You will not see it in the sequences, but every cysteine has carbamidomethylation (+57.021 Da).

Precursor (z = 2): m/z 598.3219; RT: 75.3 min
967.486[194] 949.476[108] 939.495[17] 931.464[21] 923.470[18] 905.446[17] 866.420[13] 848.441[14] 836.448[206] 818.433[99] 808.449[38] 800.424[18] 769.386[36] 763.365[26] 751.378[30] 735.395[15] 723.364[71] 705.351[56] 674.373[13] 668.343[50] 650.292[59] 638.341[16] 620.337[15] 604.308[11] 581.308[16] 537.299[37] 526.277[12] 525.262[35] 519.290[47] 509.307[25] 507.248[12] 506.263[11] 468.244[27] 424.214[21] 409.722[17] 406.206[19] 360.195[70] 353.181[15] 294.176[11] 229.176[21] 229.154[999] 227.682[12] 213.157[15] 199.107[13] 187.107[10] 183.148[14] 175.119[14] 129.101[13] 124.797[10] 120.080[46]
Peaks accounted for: 229.154 -> y2 +PL; 360.195 -> y3 +M; 199.107 -> b2 +TP; 468.244 -> b5 +TPA; 525.262 -> b6 +G; 723.364 -> b8 +PT; 836.448 -> b9 +I; 967.486 -> b10 +M; 604.308 -> b7-H2O; 705.351 -> b8-H2O; 818.433 -> b9-H2O; 949.476 -> b10-H2O; 808.449 -> a9; 939.495 -> a10; 537.299 -> PAGPTI internal
Hits:
1) TPTPAGPTIMPL	very high, 99%
Molecular formula: C54H90N12O16S; Calculated mass: 1194.6318 Da; Precursor mass error: -2.2 ppm; Backbone bonds with an ion: 6 of 11; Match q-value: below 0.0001; Protein: KH domain-containing RNA-binding protein QKI (QKI, Q96PU8); Protein positions: 243-254; Neutral mass: 1194.629 Da; Residues the ladder does not order: T1-P2, T3-A5, P7-T8, P11-L12

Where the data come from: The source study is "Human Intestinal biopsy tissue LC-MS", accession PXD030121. The sample originates from Homo sapiens. Conditions of this sample: material: colon biopsy tissue; clinical group: severe ulcerative colitis; treatment: none (no infliximab history). The proteins had been digested by trypsin. Instrument used: Orbitrap Exploris 480. Fragmentation used: HCD.